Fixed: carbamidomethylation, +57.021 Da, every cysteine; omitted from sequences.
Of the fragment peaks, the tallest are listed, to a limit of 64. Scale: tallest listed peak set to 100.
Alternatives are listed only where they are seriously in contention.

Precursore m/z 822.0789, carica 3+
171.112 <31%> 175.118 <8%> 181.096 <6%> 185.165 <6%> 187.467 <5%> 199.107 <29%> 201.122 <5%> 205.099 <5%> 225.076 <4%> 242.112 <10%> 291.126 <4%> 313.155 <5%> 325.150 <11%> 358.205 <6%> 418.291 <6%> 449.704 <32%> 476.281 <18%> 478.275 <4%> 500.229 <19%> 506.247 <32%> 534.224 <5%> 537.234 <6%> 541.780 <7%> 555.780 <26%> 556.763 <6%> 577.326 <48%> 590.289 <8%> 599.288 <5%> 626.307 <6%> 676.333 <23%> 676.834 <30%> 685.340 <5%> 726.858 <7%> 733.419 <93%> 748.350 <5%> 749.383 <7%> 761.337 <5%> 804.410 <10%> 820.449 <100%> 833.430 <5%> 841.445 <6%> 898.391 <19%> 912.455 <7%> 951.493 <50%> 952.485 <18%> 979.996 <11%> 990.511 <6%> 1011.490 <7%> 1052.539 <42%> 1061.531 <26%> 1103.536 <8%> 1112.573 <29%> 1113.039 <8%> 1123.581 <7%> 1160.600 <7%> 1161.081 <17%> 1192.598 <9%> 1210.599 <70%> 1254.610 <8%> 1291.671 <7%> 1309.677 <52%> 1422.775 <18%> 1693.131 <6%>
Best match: [+43.0058]-TPTYGDLNHLVSATMSGVTTSLR
ID confidence: near certain
Modified residues: carbamylation on the N-terminus | Monoisotopic mass: 2463.2064 Da | Mass error: +3.4 ppm | Residues whose order the peaks leave open: G5-H9, G17-V18, T20-L22
Ion assignments: 171.112 = PT-CO internal, 175.118 = y(1), 181.096 = PT-H2O internal, 199.107 = PT internal, 201.122 = VT internal, 242.112 = b(2), 325.150 = b(3)-H2O, 358.205 = y(3)-NH3, 476.281 = y(4), 478.275 = LNHL internal, 577.326 = y(5), 733.419 = y(7), 748.350 = b(14)-H2O²⁺, 820.449 = y(8), 951.493 = y(9), 979.996 = y(19)²⁺, 1052.539 = y(10), 1061.531 = y(20)²⁺, 1103.536 = y(21)-NH3²⁺, 1123.581 = y(11), 1160.600 = y(22)²⁺, 1192.598 = y(12)-H2O, 1210.599 = y(12), 1254.610 = b(11), 1291.671 = y(13)-H2O, 1309.677 = y(13), 1422.775 = y(14)

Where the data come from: Species: Homo sapiens. Fragmentation was done with HCD.